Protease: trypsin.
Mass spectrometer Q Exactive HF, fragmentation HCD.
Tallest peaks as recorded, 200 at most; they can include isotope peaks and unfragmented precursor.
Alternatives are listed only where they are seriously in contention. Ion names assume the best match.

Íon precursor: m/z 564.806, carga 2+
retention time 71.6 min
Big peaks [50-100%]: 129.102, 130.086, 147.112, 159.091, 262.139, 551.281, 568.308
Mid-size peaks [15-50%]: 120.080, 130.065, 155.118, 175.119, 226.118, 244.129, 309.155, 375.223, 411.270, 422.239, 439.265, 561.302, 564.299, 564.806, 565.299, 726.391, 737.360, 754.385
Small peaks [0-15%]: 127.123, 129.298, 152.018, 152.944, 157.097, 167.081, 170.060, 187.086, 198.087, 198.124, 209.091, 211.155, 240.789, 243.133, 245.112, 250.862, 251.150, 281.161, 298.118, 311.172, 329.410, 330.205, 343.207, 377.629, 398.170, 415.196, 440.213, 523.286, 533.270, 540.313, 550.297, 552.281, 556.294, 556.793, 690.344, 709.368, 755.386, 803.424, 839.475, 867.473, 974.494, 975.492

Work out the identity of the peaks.
147.112 (y(1) +K), 262.139 (y(2) +D), 375.223 (y(3) +L), 561.302 (y(4) +W), 690.344 (y(5) +E), 803.424 (y(6) +L), 974.494 (y(8) +GN), 155.118 (b(1) +(+26)-K), 439.265 (b(4) +GNL), 568.308 (b(5) +E), 754.385 (b(6) +W), 867.473 (b(7) +L), 129.102 (y(1)-H2O), 130.086 (y(1)-NH3), 244.129 (y(2)-H2O), 245.112 (y(2)-NH3), 309.155 (b(3)-NH3), 422.239 (b(4)-NH3), 550.297 (b(5)-H2O), 551.281 (b(5)-NH3), 737.360 (b(6)-NH3), 127.123 (a(1)), 411.270 (a(4)), 540.313 (a(5)), 726.391 (a(6)), 839.475 (a(7)), 556.294 (p-NH3²⁺), 564.806 (p²⁺), 243.133 (internal-LE), 415.196 (internal-WLD), 159.091 (immonium W), 552.281 (b(5)-NH3 iso1), 556.793 (p-NH3²⁺ iso1), 755.386 (b(6) iso1), 975.492 (y(8) iso1)

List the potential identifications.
{"(+26)-KGNLEWLDK": 0.90}

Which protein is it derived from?
Vacuolar protein-sorting-associated protein 25 (VPS25, Q9BRG1), residues 84 to 92.